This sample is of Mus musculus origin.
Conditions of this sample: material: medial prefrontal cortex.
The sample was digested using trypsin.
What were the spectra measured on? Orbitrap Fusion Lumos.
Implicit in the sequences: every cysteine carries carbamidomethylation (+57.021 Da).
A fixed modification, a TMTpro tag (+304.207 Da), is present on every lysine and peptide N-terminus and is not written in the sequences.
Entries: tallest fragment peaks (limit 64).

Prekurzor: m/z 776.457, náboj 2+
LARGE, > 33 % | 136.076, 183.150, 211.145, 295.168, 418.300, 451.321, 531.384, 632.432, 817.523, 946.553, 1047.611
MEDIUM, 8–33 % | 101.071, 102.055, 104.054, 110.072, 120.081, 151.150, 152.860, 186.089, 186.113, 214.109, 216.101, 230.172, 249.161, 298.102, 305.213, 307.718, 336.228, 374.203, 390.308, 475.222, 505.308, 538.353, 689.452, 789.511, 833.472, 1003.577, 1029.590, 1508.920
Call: LLTGQETPLYI
Confidence: near certain
Modified residues: only the fixed ones | Calculated monoisotopic mass: 1550.8881 Da | Intensity explained: 72% | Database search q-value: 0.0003 | Measured neutral mass: 1550.899 Da
Marked peaks: 101.071 imm(Q), 102.055 imm(E), 136.076 imm(Y), 183.150 internal PL-CO, 186.089 internal GQ, 211.145 internal PL, 295.168 y2, 305.213 whole tag, 390.308 a1, 418.300 b1, 505.308 y4, 531.384 b2, 632.432 b3, 689.452 b4, 817.523 b5, 946.553 b6, 1029.590 b7-H2O, 1047.611 b7